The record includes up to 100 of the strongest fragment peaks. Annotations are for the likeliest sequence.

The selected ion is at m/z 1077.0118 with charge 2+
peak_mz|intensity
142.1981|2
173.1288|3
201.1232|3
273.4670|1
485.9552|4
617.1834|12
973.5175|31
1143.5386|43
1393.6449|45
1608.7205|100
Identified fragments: 1143.5386 is y10 | 1393.6449 is y12 +SY | 1608.7205 is y15 +SGA | 201.1232 is b2 +TV | 173.1288 is a2
Possible peptides:
* TVSSGISGASYYEGSFSNLAR (confidence 60%)
Neutral mass: 2152.009 Da

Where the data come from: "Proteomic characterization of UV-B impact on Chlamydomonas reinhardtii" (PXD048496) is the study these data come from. Source species: Chlamydomonas reinhardtii. Sample details: material: cells, membrane-enriched pellet; treatment: UV-B; time: 16 h; medium: High Salt Medium. Proteolysis: trypsin. The instrument was Q Exactive HF.